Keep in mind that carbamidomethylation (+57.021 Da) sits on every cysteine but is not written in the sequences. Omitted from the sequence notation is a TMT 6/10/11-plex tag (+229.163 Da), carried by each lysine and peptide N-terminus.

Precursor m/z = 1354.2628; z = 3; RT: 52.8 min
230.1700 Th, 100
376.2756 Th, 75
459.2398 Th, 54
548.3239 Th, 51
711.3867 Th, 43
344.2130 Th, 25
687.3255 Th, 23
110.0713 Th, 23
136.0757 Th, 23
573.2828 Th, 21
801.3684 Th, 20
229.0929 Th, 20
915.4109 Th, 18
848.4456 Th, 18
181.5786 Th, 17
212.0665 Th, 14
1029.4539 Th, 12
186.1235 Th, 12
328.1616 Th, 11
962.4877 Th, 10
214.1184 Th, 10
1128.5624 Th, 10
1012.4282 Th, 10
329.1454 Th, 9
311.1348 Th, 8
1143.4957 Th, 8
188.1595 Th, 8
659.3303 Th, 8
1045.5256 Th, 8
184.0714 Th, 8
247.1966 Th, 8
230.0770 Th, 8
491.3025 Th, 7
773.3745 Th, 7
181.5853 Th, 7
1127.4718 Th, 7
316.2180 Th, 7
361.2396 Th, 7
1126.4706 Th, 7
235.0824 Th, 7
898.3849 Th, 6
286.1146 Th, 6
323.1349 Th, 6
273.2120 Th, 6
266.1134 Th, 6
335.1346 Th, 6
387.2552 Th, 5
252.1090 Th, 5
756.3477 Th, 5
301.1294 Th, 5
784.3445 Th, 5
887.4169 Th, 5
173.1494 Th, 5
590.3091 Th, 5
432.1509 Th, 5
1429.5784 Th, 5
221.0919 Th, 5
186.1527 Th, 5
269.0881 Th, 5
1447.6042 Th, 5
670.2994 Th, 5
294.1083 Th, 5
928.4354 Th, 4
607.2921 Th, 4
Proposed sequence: NDNNNNNNSTDGVYGNNVDNVNNVM[+15.9949]M[+15.9949]NHYGDK
Reliability: probable, 90%
Elemental formula: C157[13C]8H252N50[15N]2O64S2; Theoretical neutral mass: 4059.7713 Da; Error: -1.2 ppm; Species: Plasmodium falciparum; Order not shown by the fragments: S9-M26
Peaks accounted for: cleaved tag 230.1700, y1 376.2756, b2 459.2398, y3 548.3239, y4 711.3867, b1 344.2130, b4 687.3255, immonium H 110.0713, immonium Y 136.0757, b3 573.2828, b5 801.3684, internal NN 229.0929, b6 915.4109, y5 848.4456, b7 1029.4539, internal NV-CO 186.1235, internal NNV 328.1616, y6 962.4877, internal NV 214.1184, b7-NH3 1012.4282, internal NVD 329.1454, b8 1143.4957, a4 659.3303, y7-CH4SO 1045.5256, internal DN 230.0770, y2 491.3025, a5 773.3745, b8-NH3 iso1 1127.4718, a1 316.2180, b8-NH3 1126.4706, b6-NH3 898.3849, internal GNN 286.1146, internal YGN 335.1346, internal NH 252.1090, internal HY 301.1294, b5-NH3 784.3445, a6 887.4169, b11-NH3 1429.5784, internal YG 221.0919, b4-NH3 670.2994

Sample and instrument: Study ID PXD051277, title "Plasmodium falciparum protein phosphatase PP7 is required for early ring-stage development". Species of origin: Plasmodium falciparum 3D7. Sample details: strain: 3D7 DiCre PP7-HA:loxP; material: schizonts (saponin-lysed parasite pellet); medium: RPMI 1640 with Albumax II in human erythrocytes; extract: SMOAC phosphopeptide enrichment, basic reversed-phase fractionation; tmt channels: vehicle (DMSO) vs rapamycin-induced PP7 disruption, 5 each; fraction: fraction 4. Enzyme used for proteolysis: trypsin. Spectra were recorded on Orbitrap Eclipse using HCD fragmentation.